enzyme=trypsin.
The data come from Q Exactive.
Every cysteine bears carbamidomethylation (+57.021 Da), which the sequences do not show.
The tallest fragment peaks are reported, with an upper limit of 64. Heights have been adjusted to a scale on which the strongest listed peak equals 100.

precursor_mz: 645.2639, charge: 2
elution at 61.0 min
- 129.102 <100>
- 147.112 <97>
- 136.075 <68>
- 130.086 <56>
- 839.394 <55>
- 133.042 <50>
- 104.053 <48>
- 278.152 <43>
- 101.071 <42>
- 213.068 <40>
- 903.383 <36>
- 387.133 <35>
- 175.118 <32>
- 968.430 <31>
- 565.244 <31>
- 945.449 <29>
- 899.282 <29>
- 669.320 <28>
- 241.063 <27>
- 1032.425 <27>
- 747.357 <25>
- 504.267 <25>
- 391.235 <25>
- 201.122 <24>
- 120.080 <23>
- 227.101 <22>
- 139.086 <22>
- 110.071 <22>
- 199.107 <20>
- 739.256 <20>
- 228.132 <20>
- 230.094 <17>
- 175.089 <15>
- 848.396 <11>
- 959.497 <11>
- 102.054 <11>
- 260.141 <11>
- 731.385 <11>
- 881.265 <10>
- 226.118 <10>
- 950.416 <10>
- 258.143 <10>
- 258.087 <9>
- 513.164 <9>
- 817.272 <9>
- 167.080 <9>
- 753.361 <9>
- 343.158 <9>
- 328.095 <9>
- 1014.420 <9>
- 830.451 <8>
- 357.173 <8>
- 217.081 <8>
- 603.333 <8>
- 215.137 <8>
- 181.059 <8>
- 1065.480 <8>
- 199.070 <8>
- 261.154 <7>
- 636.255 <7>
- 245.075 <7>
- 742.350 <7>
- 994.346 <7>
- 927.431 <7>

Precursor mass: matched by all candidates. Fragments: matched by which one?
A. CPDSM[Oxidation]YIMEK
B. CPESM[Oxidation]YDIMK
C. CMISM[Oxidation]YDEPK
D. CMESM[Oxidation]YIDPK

Answer: B
A count of matched b and y ions gives 4 for A, 10 for B, 2 for C and 2 for D.

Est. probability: 99%
Ions assigned: 102.054 [imm E], 104.053 [imm M], 129.102 [y1-H2O], 130.086 [y1-NH3], 133.042 [a1], 136.075 [imm Y], 147.112 [y1], 199.070 [internal-ES-H2O], 199.107 [internal-PE-CO], 217.081 [internal-ES], 227.101 [internal-PE], 230.094 [a2], 258.087 [b2], 260.141 [y2-H2O], 278.152 [y2], 387.133 [b3], 391.235 [y3], 513.164 [internal-SM[Oxidation]YD], 565.244 [y9²⁺], 636.255 [p-H2O²⁺], 669.320 [y5], 739.256 [internal-PESM[Oxidation]YD], 839.394 [y7-CH4SO], 881.265 [b7-H2O], 899.282 [b7], 903.383 [y7], 968.430 [y8-CH4SO], 994.346 [b8-H2O], 1014.420 [y8-H2O], 1032.425 [y8], 1065.480 [y9-CH4SO]